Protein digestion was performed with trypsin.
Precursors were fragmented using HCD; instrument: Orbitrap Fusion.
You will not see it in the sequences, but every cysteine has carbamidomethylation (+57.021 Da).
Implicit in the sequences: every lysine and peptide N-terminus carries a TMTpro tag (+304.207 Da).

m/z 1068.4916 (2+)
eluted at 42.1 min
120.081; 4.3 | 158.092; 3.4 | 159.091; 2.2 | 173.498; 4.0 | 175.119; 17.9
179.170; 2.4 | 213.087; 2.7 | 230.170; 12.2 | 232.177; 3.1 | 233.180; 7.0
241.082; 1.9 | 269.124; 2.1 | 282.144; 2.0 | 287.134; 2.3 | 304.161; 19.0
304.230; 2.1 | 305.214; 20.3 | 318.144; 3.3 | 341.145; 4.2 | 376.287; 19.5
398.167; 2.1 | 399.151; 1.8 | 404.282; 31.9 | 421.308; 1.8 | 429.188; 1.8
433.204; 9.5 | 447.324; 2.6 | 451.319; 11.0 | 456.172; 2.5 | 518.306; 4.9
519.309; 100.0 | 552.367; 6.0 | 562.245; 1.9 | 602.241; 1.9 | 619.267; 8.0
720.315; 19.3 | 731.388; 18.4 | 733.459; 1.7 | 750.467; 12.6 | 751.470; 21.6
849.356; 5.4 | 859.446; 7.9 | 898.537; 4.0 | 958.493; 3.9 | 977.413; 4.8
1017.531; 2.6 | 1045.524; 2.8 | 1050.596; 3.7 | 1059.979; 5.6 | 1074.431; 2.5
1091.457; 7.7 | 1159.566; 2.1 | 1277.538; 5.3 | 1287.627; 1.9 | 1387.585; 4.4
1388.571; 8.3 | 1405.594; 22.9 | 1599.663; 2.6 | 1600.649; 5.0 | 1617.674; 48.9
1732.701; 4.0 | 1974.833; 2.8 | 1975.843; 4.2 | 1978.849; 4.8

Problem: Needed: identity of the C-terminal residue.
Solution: Residue: arginine (R).

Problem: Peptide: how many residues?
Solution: 15 amino acid residues.

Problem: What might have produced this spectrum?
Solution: VDPDQWNQETGEEER
Est. probability: 99%

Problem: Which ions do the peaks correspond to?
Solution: y1-NH3 (158.092), W immonium (159.091), y1 (175.119), internal DP (213.087), y2-NH3 (287.134), y2 (304.161), intact tag (305.214), internal PDQ (341.145), a1 (376.287), b1 (404.282), internal QWN (429.188), y3 (433.204), internal DPDQ (456.172), b2 (519.309), y4 (562.245), y5-NH3 (602.241), y5 (619.267), y6 (720.315), b4 (731.388), y7 (849.356), b5 (859.446), y8 (977.413), a6 (1017.531), b6 (1045.524), parent-NH3^2 (1059.979), y9-NH3 (1074.431), y9 (1091.457), b7 (1159.566), y10 (1277.538), b8 (1287.627), y11-H2O (1387.585), y11-NH3 (1388.571), y11 (1405.594), y13-H2O (1599.663), y13-NH3 (1600.649), y13 (1617.674), y14 (1732.701)

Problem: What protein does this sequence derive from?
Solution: Interleukin-1 receptor accessory protein-like 1 (Il1rapl1, P59824), residues 414 to 428.